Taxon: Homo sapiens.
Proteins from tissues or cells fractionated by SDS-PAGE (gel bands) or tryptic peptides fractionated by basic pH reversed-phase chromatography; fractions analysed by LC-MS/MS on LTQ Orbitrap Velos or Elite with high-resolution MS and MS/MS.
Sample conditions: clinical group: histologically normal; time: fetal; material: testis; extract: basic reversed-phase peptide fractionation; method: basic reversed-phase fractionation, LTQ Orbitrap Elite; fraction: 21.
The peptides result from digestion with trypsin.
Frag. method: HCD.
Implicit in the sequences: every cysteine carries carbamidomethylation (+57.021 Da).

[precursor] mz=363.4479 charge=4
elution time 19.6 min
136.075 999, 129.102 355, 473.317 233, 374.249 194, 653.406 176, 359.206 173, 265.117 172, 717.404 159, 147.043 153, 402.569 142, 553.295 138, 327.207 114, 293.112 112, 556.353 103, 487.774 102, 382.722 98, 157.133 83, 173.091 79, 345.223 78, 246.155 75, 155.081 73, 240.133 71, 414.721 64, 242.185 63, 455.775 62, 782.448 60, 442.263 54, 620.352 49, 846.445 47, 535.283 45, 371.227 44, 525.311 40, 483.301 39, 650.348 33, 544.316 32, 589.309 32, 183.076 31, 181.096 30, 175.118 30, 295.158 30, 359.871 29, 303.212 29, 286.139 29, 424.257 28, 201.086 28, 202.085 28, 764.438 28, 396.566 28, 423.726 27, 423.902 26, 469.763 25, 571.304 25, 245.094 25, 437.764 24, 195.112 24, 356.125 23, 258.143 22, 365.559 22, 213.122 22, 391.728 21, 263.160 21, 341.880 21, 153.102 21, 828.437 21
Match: YEALKEPM[Oxidation]VARK
Chance of being right: 99%
Chemical formula: C64H107N17O19S | Monoisotopic mass: 1449.7650 Da | Explained intensity: 71% | Protein: Spectrin alpha chain, non-erythrocytic 1 (SPTAN1, Q13813) | Taxon: Homo sapiens | Stretches of unproven order: Y1-E2, R11-K12
Marked peaks:
129.102	y1-H2O
136.075	Y immonium
173.091	int EA-CO
183.076	int EA-H2O
201.086	int EA
240.133	int KE-H2O
242.185	int LK
245.094	int PM[Oxidation]
258.143	int KE
265.117	a2
293.112	b2
303.212	y2
327.207	y6-CH4SO^2
359.206	y6^2
371.227	int LKE
374.249	y3
391.728	y7-CH4SO^2
414.721	y7-H2O^2
423.726	y7^2
442.263	int EALK
455.775	y8-CH4SO^2
473.317	y4
487.774	y8^2
544.316	y9^2
556.353	y5-CH4SO
620.352	y5
653.406	y6-CH4SO
717.404	y6
782.448	y7-CH4SO
828.437	y7-H2O
846.445	y7